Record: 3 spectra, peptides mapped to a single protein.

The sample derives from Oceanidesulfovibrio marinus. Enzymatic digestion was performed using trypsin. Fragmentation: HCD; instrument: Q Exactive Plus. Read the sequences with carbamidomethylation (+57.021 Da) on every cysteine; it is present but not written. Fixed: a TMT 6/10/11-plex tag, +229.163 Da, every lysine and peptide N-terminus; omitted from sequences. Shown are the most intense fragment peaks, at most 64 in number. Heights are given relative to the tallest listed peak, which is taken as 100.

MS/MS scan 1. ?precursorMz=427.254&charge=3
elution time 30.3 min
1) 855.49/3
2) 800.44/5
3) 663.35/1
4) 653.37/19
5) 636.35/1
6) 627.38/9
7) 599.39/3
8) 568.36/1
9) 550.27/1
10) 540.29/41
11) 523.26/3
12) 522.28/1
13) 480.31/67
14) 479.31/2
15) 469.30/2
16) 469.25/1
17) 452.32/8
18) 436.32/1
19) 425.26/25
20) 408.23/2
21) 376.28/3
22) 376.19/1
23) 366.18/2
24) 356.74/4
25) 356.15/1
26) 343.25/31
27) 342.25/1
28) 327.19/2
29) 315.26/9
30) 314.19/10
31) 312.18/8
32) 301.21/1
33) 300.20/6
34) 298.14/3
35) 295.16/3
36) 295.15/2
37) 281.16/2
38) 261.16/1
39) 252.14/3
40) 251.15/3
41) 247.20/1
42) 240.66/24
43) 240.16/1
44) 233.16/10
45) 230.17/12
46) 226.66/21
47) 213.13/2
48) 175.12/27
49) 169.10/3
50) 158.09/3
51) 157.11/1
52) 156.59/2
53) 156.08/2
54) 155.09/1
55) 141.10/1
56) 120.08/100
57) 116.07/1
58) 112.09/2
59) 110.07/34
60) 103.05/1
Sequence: IHFIDLHR
Reliability: 99%
Identified fragments: 120.08 -> imm. F | 480.31 -> b2 | 540.29 -> y4 | 110.07 -> imm. H | 343.25 -> b1 | 175.12 -> y1 | 425.26 -> y3 | 240.66 -> b2(2+) | 653.37 -> y5 | 230.17 -> whole tag | 314.19 -> b3(2+) | 233.16 -> FI-28 internal | 627.38 -> b3 | 315.26 -> a1 | 312.18 -> y2 | 452.32 -> a2 | 800.44 -> y6 | 855.49 -> b5 | 523.26 -> y4-17 | 158.09 -> y1-17 | 599.39 -> a3 | 251.15 -> LH internal | 366.18 -> DLH internal | 295.15 -> y2-17 | 408.23 -> y3-17 | 213.13 -> y3(2+) | 327.19 -> y5(2+) | 112.09 -> imm. R-17 | 156.59 -> y2(2+) | 157.11 -> y1-18 | 636.35 -> y5-17 | 376.19 -> FID internal | 469.25 -> y7(2+) | 522.28 -> y4-18 | 261.16 -> FI internal

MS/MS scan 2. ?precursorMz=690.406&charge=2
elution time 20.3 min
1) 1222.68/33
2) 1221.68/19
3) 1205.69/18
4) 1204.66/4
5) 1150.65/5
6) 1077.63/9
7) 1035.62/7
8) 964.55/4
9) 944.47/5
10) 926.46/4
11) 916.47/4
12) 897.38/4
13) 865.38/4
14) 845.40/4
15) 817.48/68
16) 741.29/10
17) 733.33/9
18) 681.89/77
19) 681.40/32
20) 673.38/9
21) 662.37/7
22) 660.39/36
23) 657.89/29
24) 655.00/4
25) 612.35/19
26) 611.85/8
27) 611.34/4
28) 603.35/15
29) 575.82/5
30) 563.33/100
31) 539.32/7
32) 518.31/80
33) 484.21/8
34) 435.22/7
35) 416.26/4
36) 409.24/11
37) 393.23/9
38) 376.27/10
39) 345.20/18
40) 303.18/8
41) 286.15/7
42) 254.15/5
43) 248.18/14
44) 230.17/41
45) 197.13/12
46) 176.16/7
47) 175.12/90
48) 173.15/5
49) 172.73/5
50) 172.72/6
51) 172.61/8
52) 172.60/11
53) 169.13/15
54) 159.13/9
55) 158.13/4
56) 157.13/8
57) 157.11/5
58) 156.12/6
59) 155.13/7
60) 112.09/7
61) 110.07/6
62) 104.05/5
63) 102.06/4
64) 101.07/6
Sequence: DKDFIQR
Reliability: 98%
Identified fragments: 563.33 -> y4 | 175.12 -> y1 | 518.31 -> y6(2+) | 681.89 -> prec-17(2+) | 817.48 -> b3 | 230.17 -> whole tag | 681.40 -> prec-18(2+) | 345.20 -> b1 | 1205.69 -> b6 | 603.35 -> b6(2+) | 1077.63 -> b5 | 303.18 -> y2 | 112.09 -> imm. R-17 | 539.32 -> b5(2+) | 1035.62 -> y6 | 286.15 -> y2-17 | 101.07 -> imm. Q | 157.11 -> y1-18 | 964.55 -> b4 | 416.26 -> y3

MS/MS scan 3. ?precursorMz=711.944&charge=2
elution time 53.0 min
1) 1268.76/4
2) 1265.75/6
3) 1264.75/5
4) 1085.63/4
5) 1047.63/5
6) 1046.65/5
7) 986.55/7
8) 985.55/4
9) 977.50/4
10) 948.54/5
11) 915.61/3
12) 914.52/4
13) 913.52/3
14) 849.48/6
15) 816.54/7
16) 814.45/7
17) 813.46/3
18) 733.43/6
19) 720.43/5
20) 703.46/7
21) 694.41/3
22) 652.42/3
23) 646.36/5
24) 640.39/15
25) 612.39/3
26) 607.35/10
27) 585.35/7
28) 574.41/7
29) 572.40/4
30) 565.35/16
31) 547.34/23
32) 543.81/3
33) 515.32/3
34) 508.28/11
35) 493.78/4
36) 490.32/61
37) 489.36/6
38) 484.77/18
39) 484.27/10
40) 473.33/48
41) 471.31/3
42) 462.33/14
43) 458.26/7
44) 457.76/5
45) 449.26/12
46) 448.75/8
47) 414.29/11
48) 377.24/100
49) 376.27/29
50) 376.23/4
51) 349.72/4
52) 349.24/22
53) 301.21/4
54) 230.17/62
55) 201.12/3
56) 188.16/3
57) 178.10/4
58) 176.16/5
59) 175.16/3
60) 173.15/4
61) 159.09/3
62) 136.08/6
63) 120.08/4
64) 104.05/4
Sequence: FMVIEVVK
Reliability: 99%
Identified fragments: 377.24 -> b1 | 230.17 -> whole tag | 376.27 -> y1 | 349.24 -> a1 | 508.28 -> b2 | 607.35 -> b3 | 816.54 -> y5 | 703.46 -> y4 | 574.41 -> y3 | 849.48 -> b5 | 948.54 -> b6 | 1046.65 -> y7 | 720.43 -> b4 | 104.05 -> imm. M | 120.08 -> imm. F | 915.61 -> y6 | 515.32 -> y7-17(2+)

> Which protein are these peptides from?
Phosphate uptake regulator PhoU (DQK91_12530, A0A6P1ZI39).

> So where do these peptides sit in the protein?
FMVIEVVK (19-26), DKDFIQR (111-117), IHFIDLHR (448-455).

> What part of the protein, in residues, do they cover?
4% (23 of 568 residues).